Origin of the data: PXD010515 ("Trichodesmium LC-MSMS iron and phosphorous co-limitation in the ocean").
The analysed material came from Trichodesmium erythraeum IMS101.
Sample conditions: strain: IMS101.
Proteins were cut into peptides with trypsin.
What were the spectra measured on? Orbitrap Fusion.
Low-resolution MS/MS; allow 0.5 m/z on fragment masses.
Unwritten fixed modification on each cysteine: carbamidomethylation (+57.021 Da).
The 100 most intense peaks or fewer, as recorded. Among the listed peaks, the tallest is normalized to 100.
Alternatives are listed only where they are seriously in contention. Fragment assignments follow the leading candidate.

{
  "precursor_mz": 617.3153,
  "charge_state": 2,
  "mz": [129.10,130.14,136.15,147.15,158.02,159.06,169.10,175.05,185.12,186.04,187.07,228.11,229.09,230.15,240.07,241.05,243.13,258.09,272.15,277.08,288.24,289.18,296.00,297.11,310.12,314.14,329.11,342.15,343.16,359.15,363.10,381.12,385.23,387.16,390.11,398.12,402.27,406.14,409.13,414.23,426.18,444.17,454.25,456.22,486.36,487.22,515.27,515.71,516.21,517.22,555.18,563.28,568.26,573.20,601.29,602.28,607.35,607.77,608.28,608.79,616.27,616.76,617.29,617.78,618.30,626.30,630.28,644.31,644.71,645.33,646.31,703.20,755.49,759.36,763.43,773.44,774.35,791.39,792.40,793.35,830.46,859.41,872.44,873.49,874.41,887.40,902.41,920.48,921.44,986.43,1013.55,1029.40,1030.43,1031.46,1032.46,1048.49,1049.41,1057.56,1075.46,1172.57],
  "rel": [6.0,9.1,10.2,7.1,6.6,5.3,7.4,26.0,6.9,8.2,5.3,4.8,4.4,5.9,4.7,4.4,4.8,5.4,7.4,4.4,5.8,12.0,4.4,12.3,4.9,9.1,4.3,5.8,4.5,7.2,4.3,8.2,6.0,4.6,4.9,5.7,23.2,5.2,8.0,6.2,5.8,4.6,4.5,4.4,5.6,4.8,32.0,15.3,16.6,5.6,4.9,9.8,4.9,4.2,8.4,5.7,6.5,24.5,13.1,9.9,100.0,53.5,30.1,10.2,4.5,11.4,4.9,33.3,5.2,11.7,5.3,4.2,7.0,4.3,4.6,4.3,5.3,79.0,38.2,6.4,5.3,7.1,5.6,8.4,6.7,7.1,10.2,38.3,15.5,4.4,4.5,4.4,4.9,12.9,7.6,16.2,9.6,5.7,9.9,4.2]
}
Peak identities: 175.05 y1, 289.18 y2, 402.27 y3, 515.27 y4, 644.31 y5, 791.39 y6, 920.48 y7, 1048.49 y8, 186.04 b2, 314.14 b3, 272.15 y2-NH3, 385.23 y3-NH3, 626.30 y5-H2O, 773.44 y6-H2O, 774.35 y6-NH3, 902.41 y7-H2O, 1030.43 y8-H2O, 169.10 b2-NH3, 296.00 b3-H2O, 297.11 b3-NH3, 426.18 b4-NH3, 573.20 b5-NH3, 1031.46 y8-NH3 or a9, 608.28 parent-H2O^2+, 792.40 y6 13C, 921.44 y7 13C, 1049.41 y8 13C
Rank 1: ANQEFEILNR - 99%
Mods: none; Molecular formula: C53H84N16O18; Error: +0.9 ppm; Bond coverage: 8 of 9; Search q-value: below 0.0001